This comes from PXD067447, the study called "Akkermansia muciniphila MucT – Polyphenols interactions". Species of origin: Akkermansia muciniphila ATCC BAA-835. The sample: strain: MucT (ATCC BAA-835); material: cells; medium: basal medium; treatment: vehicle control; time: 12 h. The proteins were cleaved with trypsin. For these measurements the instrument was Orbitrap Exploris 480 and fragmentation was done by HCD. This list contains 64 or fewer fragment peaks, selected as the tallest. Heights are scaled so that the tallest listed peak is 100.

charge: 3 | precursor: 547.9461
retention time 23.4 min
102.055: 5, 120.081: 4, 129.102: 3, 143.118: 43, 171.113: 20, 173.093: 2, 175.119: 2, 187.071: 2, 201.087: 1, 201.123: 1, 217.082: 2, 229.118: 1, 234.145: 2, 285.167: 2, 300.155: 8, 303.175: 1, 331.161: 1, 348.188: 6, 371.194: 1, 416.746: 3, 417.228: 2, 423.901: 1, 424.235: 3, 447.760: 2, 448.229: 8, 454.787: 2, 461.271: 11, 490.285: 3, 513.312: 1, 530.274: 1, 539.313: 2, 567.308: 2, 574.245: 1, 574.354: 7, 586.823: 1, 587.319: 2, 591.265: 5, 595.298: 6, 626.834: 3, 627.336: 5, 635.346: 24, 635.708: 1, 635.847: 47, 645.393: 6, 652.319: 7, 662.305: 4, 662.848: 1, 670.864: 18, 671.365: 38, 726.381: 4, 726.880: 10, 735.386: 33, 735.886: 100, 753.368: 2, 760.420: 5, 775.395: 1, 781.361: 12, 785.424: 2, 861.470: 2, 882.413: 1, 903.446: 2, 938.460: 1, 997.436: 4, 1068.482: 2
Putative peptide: RQYFGETDAIINSK (confidence 0.99)
Modifications: none | Elemental formula: C72H112N20O24 | Monoisotopic mass: 1640.8158 Da | Precursor error: +0.4 ppm | Bond coverage: 11 of 13 | Source protein: Triosephosphate isomerase (tpiA, B2UP29) | Residues: 102-115 | Residues whose order the peaks leave open: R1-Q2, S13-K14
Matched peaks: 102.055: imm E, 120.081: imm F, 129.102: y1-18, 234.145: y2, 285.167: b2, 331.161: y3-17, 348.188: y3, 448.229: b3, 461.271: y4, 574.354: y5, 595.298: b4, 645.393: y6, 652.319: b5, 753.368: a6, 760.420: y7, 781.361: b6, 861.470: y8, 882.413: b7, 997.436: b8, 1068.482: b9